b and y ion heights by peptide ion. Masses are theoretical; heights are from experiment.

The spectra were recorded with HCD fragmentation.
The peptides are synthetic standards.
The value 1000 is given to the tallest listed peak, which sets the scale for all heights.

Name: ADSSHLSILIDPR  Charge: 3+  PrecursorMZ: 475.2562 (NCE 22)
175.119(10) y_1
187.071(80) b_2
250.645(70) y_4 2+
272.172(1000) y_2
307.187(80) y_5 2+
349.659(20) b_7 2+
387.199(120) y_3
406.201(40) b_8 2+
462.743(80) b_9 2+
500.283(310) y_4
575.833(20) y_10 2+
576.798(10) b_11 2+
611.278(30) b_6
613.367(190) y_5
619.349(180) y_11 2+
625.325(20) b_12 2+
676.862(80) y_12 2+
698.310(140) b_7
726.451(30) y_6
811.394(310) b_8
813.483(20) y_7
924.479(200) b_9

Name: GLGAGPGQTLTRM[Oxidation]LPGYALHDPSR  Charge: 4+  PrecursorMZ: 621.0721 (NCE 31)
171.113(430) b_2
175.119(110) y_1
228.134(570) b_3
299.171(120) b_4
306.148(290) y_5 2+
356.193(90) b_5
359.204(1000) y_3
362.690(120) y_6 2+
398.209(40) y_7 2+
474.231(210) y_4
479.741(110) y_8 2+
543.944(40) y_14 3+
556.778(470) y_10 2+
611.290(550) y_5
615.321(120) y_16 3+
658.007(50) y_17 3+
677.014(170) y_18 3+
686.838(30) y_12 2+
708.362(40) b_21 3+
709.365(510) y_19 3+
724.374(220) y_6
728.372(610) y_20 3+
733.893(30) b_15 2+
752.051(60) y_21 3+
764.888(60) y_13 2+
771.059(210) y_22 3+
795.411(250) y_7
815.412(80) y_14 2+
852.457(60) b_10
871.954(90) y_15 2+
922.478(240) y_16 2+
958.474(90) y_8
986.507(60) y_17 2+
1015.018(90) y_18 2+
1063.544(30) y_19 2+
1112.548(400) y_10

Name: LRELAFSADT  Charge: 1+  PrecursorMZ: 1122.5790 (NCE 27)
270.192(30) b_2
399.235(40) b_3
512.319(20) b_4
583.356(30) b_5
611.267(20) y_6
730.425(30) b_6
817.457(20) b_7
888.494(20) b_8
1003.521(1000) b_9

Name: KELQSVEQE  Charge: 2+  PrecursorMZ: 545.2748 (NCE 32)
148.060(978) y_1
276.119(400) y_2
499.287(411) b_4
586.320(556) b_5
685.388(878) b_6
814.430(1000) b_7
942.489(467) b_8

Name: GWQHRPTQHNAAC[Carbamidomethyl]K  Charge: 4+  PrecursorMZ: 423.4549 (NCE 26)
147.113(151) y_1
244.108(576) b_2
307.143(242) y_2
333.167(242) b_5 2+
350.663(61) y_6 2+
372.167(61) b_3
376.853(182) b_9 3+
378.181(455) y_3
394.865(273) y_10 3+
414.693(212) y_7 2+
414.867(576) b_10 3+
438.546(273) b_11 3+
440.551(1000) y_11 3+
449.218(515) y_4
462.225(61) b_12 3+
483.237(576) y_12 3+
496.246(394) b_8 2+
509.226(121) b_4
513.743(182) y_9 2+
563.261(485) y_5
564.776(606) b_9 2+
621.797(182) b_10 2+
657.316(61) b_11 2+
665.327(61) b_5
692.835(151) b_12 2+
991.486(61) b_8

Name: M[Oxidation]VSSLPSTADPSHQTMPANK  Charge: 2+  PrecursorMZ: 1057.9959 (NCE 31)
247.111(783) b_2
261.156(174) y_2
334.143(522) b_3
421.175(174) b_4
429.246(696) y_4
534.259(87) b_5
560.286(174) y_5
661.334(87) y_6
789.392(87) y_7
791.370(348) y_15 2+
847.912(43) y_16 2+
926.451(130) y_8
1005.456(87) b_10
1110.536(826) y_10
1225.563(130) y_11
1296.600(87) y_12
1581.733(1000) y_15
1686.746(43) b_16

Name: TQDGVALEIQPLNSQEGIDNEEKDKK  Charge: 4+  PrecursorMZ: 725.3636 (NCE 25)
230.114(20) b_2
275.208(30) y_2
501.230(40) b_5
572.267(50) b_6
615.306(180) y_16 3+
657.992(20) y_17 3+
685.352(50) b_7
695.687(10) y_18 3+
760.365(20) y_13 2+
814.394(250) b_8
817.387(70) y_14 2+
873.929(30) y_15 2+
890.458(20) y_7
922.455(1000) y_16 2+
927.478(50) b_9
986.485(110) y_17 2+
1043.027(50) y_18 2+
1055.537(20) b_10
1107.548(20) y_19 2+

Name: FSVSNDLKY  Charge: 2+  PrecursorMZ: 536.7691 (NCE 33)
182.081(190) y_1
235.108(750) b_2
310.176(710) y_2
334.176(20) b_3
419.719(30) y_7 2+
421.208(30) b_4
423.260(300) y_3
538.287(100) y_4
650.278(50) b_6
652.330(220) y_5
739.362(1000) y_6
838.430(830) y_7
925.463(790) y_8

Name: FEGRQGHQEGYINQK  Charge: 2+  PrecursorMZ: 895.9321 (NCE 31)
147.113(130) y_1
275.171(280) y_2
277.118(60) b_2
389.214(1000) y_3
490.241(160) b_4
502.298(340) y_4
535.244(70) b_9 2+
563.755(260) b_10 2+
618.299(120) b_5
645.286(670) b_11 2+
665.362(120) y_5
675.321(120) b_6
701.829(310) b_12 2+
722.383(410) y_6
757.877(640) y_13 2+
758.850(710) b_13 2+
812.380(500) b_7
822.398(60) y_14 2+
822.879(610) b_14 2+
851.426(260) y_7
940.438(360) b_8
979.484(80) y_8
1069.481(490) b_9
1116.543(70) y_9
1126.502(240) b_10
1173.565(50) y_10
1289.566(440) b_11
1301.623(60) y_11
1402.650(510) b_12
1514.746(30) y_13
1516.693(330) b_13

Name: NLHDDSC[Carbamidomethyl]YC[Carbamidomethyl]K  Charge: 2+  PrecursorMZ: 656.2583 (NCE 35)
147.113(180) y_1
228.134(50) b_2
307.143(500) y_2
365.193(150) b_3
470.207(140) y_3
480.220(50) b_4
542.695(1000) y_8 2+
595.247(70) b_5
599.237(80) y_9 2+
630.237(110) y_4
682.279(60) b_6
717.269(230) y_5
832.296(230) y_6
842.310(100) b_7
947.323(600) y_7
1005.373(50) b_8
1084.382(380) y_8

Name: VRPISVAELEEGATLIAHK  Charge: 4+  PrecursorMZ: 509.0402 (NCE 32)
147.113(80) y_1
256.177(100) b_2
277.176(80) b_5 2+
284.172(250) y_2
326.711(80) b_6 2+
341.716(30) y_6 2+
353.230(20) b_3
355.209(370) y_3
362.229(70) b_7 2+
377.235(20) y_7 2+
405.745(90) y_8 2+
426.751(60) b_8 2+
466.314(170) b_4
468.293(300) y_4
470.267(110) y_9 2+
534.788(210) y_10 2+
553.346(1000) b_5
581.377(190) y_5
591.330(350) y_11 2+
645.362(50) y_18 3+
652.414(920) b_6
655.851(130) y_12 2+
682.425(310) y_6
691.370(200) y_13 2+
723.451(330) b_7
740.904(20) y_14 2+
753.462(130) y_7
810.483(480) y_8
852.494(350) b_8
939.526(430) y_9
965.578(30) b_9
1068.568(220) y_10
1181.652(50) y_11

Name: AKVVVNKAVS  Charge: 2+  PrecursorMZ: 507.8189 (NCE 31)
106.050(30) y_1
200.139(1000) b_2
205.118(160) y_2
299.208(570) b_3
398.276(230) b_4
404.250(110) y_4
405.763(250) b_8 2+
455.298(330) b_9 2+
472.300(190) y_9 2+
497.345(130) b_5
518.293(230) y_5
611.388(600) b_6
617.362(360) y_6
716.430(570) y_7
739.482(120) b_7
810.520(260) b_8
815.499(590) y_8
909.588(30) b_9

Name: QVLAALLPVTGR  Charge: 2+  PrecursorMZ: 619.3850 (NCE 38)
175.119(110) y_1
228.134(360) b_2
232.140(50) y_2
333.188(70) y_3
341.218(140) b_3
412.255(40) b_4
432.257(30) y_4
483.293(30) b_5
529.309(1000) y_5
596.377(10) b_6
642.393(520) y_6
755.477(550) y_7
826.515(690) y_8
897.552(840) y_9
1010.636(980) y_10
1109.704(40) y_11